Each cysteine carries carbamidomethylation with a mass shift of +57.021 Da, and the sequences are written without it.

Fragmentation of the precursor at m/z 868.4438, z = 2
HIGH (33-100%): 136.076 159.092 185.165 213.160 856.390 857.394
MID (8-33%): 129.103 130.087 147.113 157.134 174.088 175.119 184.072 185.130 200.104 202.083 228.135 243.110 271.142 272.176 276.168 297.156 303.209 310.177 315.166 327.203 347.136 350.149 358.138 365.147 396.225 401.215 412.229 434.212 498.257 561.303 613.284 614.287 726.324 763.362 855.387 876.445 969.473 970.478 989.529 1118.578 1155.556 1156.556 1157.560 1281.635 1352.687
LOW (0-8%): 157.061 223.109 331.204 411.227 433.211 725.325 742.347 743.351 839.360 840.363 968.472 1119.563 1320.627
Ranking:
#1 AIAQAYEILSDEEKR	99%
Elemental formula: C75H122N20O27
Calculated monoisotopic mass: 1734.8788 Da
Error: -3.3 ppm
Matched intensity: 22%
Bond coverage: 10 of 14
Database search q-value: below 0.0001
Organism: Neurospora crassa
Stretches of unproven order: A1-I2, A3-Q4, S10-D11
Peak assignments: 175.119 = y1+ | 303.209 = y2+ | 561.303 = y4+ | 763.362 = y6+ | 876.445 = y7+ | 989.529 = y8+ | 1118.578 = y9+ | 1281.635 = y10+ | 1352.687 = y11+ | 185.130 = b2+ | 157.134 = a2+ | 271.142 = internal AQA | 136.076 = imm(Y)

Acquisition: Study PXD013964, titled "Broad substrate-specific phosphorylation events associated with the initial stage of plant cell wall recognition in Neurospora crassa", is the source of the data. Sample species: Neurospora crassa. Conditions of this sample: strain: FGSC 2489; genotype: wild type; medium: Vogel's salts, pre-grown on 2% sucrose; treatment: D-xylose; dose: 2 mM; time: 2 minute. Cleaved with trypsin. The instrument in this experiment was Q Exactive.